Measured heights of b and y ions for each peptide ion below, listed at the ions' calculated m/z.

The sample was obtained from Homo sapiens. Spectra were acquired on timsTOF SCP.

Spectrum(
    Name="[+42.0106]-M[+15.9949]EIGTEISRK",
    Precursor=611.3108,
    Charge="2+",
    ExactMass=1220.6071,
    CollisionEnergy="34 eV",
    peak_mz=[319.096,390.246,432.180,489.201,503.330,590.249,632.373,733.420,790.442,903.526,1032.568],
    i=[92,55,94,71,41,100,35,36,97,25,8],
    ion=["b2","y3","b3","b4","y4","b5","y5","y6","y7","y8","y9"]
)

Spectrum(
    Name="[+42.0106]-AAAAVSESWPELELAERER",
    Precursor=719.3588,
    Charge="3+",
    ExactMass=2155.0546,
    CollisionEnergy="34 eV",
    peak_mz=[185.092,256.129,327.166,426.235,508.280,513.267,621.328,714.367,757.884,822.405,865.921,902.469,915.421,915.455,950.974,986.492,1022.011,1241.648],
    i=[31,45,100,27,36,20,31,3,46,27,77,20,33,51,33,33,34,7],
    ion=["b2","b3","b4","b5","y8++","b6","y10++","y11++","y12++","y13++","y14++","y7","b9","y15++","y16++","y17++","y18++","y10"]
)

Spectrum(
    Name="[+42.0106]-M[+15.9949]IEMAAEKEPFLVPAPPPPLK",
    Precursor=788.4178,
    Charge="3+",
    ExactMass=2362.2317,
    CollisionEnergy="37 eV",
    peak_mz=[303.137,324.708,408.753,432.180,458.287,481.720,551.355,563.220,634.258,648.408,705.295,719.445,816.498,834.337,901.017,915.566,966.537,1028.650,1335.596,1529.909],
    i=[89,100,89,48,98,88,10,66,39,90,48,72,79,55,84,30,19,18,33,7],
    ion=["b2","y6++","y8++","b3","y9++","b8++","y5","b4","b5","y6","b6","y7","y8","b7","y17++","y9","y18++","y10","b11","y14"]
)

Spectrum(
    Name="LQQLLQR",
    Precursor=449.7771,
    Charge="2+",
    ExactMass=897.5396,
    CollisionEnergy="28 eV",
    peak_mz=[242.150,303.178,370.208,416.262,483.293,529.346,596.377,657.404,785.463],
    i=[18,18,26,17,12,36,13,100,19],
    ion=["b2","y2","b3","y3","b4","y4","b5","y5","y6"]
)

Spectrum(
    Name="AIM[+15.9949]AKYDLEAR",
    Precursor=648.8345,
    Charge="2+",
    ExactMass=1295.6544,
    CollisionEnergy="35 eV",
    peak_mz=[332.164,375.199,488.283,603.310,766.373,894.468,965.505,1051.513,1112.541],
    i=[6,98,62,100,39,40,24,51,41],
    ion=["b3","y3","y4","y5","y6","y7","y8","b9","y9"]
)